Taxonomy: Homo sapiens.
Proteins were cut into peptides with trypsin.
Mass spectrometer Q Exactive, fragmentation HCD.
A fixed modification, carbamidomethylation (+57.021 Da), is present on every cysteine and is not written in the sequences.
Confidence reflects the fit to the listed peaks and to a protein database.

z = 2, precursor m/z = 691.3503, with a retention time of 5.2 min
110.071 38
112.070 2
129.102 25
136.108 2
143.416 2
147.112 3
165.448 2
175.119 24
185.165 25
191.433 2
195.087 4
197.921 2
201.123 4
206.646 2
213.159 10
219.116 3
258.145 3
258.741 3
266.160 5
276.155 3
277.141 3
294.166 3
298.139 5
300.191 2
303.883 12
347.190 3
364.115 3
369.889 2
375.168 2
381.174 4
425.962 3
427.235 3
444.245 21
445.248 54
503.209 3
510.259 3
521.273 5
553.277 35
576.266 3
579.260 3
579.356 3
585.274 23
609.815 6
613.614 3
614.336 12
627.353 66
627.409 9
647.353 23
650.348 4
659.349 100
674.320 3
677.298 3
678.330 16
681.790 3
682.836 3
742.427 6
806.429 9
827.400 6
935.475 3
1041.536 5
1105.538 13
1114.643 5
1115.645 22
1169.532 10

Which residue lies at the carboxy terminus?
Arginine, i.e. R.

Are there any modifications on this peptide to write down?
Yes, record oxidation on M4 and oxidation on M10.

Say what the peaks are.
ion	m/z
y1+ +R	175.119
y6+	678.330
y7+ +K	806.429
y8+ +E	935.475
y10+ +SM(+15.99)	1169.532
y10++	585.274
b2+ +VI	213.159
b3+ +S	300.191
b5+ +M(+15.99)E	576.266
y6-CH4SO+	614.336
y7-CH4SO+	742.427
y10-CH4SO+	1105.538
y10-CH4SO++	553.277
a2+	185.165
parent-CH4SO++	659.349
parent-NH3++	682.836

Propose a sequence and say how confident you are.
VISM(+15.99)EKGGNM(+15.99)KR
Est. probability: 0.99

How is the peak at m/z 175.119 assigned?
The peak at m/z 175.119 is y1+: the last residue (R), charge 1+.

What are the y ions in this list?
y1, y6, y7, y8 and y10.